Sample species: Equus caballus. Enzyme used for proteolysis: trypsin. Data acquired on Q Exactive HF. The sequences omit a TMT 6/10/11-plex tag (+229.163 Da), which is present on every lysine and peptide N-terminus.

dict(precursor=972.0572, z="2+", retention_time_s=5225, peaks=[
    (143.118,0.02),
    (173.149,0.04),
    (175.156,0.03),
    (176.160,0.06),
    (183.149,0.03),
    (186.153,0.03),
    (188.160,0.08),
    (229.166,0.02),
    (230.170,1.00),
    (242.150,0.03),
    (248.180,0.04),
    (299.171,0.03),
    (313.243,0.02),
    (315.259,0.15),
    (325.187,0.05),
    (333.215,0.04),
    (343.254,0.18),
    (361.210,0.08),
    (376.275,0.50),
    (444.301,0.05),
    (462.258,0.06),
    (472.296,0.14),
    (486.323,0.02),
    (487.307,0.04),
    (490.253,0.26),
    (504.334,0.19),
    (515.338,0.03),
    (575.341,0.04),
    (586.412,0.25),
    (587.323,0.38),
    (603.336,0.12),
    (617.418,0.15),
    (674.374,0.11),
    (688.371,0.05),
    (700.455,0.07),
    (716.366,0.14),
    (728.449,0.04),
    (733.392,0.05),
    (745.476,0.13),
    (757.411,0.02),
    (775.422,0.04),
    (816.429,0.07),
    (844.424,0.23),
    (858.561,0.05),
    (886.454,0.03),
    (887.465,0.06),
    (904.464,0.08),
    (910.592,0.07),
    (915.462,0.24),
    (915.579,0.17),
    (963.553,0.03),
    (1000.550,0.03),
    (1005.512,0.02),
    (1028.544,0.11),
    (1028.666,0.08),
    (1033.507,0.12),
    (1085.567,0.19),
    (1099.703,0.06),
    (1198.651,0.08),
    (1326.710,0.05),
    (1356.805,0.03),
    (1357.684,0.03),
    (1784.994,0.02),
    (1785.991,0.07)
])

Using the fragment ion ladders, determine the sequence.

The neutral mass of the precursor (m/z 972.0572, 2+) is 1942.100 Da.

y fragments, read from the C-terminus, starting with one water and one proton (19.018):
y1 376.275: +357.257 = K(+229.16)
y2 504.334: +128.059 = Q
y3 617.418: +113.084 = L/I
y4 745.476: +128.058 = Q
y5 858.561: +113.085 = L/I
y6 915.579: +57.018 = G
y7 1028.666: +113.087 = L/I
y8 1099.703: +71.037 = A
y10 1356.805: +257.102 = a gap (could be A + W, or E + Q, in either order)
From the last y ion to the whole peptide (MH+): 586.30 = residues not identified by this step

Here is the b series, read from the N-terminus and starting from a proton (1.007):
b1 343.254: +342.247 = L/I with the terminal +229.16
b2 472.296: +129.042 = E
b3 587.323: +115.027 = D
b4 716.366: +129.043 = E
b5 844.424: +128.058 = Q
b6 915.462: +71.038 = A
b7 1028.544: +113.082 = L/I
b8 1085.567: +57.023 = G
b9 1198.651: +113.084 = L/I
b10 1326.710: +128.059 = Q
The whole peptide (MH+ - H2O) lies 598.39 above the last b ion, matching residues not identified by this step

Match = IEDEQALGIQLQK, mass (calc.) = 1942.114 Da. The masses do not tell L from I, so that choice is not read from the ladders.

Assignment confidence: confident
Marked peaks:
230.170 cleaved tag
376.275 y1
587.323 b3
915.462 b6
844.424 b5
504.334 y2
1085.567 b8
343.254 b1
915.579 y6
315.259 a1
617.418 y3
716.366 b4
472.296 b2
745.476 y4
1028.544 b7
1028.666 y7
1198.651 b9
816.429 a5
887.465 a6
1099.703 y8
688.371 a4
1326.710 b10
858.561 y5
444.301 a2
487.307 y2-17
728.449 y4-17
1356.805 y10
299.171 int GIQ
963.553 precursor-17^2
1000.550 a7
242.150 int IQ
486.323 y2-18